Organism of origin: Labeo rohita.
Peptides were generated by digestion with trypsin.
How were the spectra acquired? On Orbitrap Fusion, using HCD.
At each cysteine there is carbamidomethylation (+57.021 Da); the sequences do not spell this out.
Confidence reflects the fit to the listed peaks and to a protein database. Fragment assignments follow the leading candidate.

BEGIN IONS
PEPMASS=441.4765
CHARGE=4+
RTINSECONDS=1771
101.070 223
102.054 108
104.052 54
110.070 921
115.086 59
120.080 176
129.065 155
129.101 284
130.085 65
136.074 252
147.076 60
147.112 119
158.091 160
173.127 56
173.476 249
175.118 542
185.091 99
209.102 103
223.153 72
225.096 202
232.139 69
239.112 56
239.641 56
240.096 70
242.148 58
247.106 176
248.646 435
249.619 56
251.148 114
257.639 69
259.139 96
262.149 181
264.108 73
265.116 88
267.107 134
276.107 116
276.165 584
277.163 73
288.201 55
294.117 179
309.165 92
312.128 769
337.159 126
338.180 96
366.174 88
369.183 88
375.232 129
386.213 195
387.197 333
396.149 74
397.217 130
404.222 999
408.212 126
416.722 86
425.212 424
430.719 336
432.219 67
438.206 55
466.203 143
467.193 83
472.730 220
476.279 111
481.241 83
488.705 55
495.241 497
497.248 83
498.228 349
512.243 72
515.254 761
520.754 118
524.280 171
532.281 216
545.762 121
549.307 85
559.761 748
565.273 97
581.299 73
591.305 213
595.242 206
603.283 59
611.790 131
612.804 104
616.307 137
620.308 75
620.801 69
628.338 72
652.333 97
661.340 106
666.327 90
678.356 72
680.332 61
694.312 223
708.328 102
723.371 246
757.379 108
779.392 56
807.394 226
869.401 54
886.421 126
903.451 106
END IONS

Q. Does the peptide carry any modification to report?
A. No modifications to list.

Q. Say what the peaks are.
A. 175.118 y1; 276.165 y2; 404.222 y3; 532.281 y4; 903.451 y7; 520.754 y8++; 620.308 y11++; 312.128 b3; 425.212 b4; 524.280 b5; 581.299 b6; 652.333 b7; 723.371 b8; 430.719 b9++; 495.241 b10++; 559.761 b11++; 616.307 b12++; 680.332 b13++; 158.091 y1-NH3; 259.139 y2-NH3; 386.213 y3-H2O; 387.197 y3-NH3; 515.254 y4-NH3; 257.639 y4-H2O++; 628.338 y5-NH3; 757.379 y6-NH3; 886.421 y7-NH3; 512.243 y8-NH3++; 611.790 y11-NH3++; 294.117 b3-H2O; 147.076 a2; 397.217 a4; 129.065 internal GA; 209.102 internal AH; 223.153 internal HL-CO; 225.096 internal SH; 239.112 internal HE-CO; 242.148 internal LQ; 251.148 internal HL; 267.107 internal HE; 337.159 internal GAAH; 338.180 internal SHL; 396.149 internal HEE; 101.070 immonium Q; 102.054 immonium E; 110.070 immonium H

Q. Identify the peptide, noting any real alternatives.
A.
1. SSHLVGAAHEELQQTR (0.99)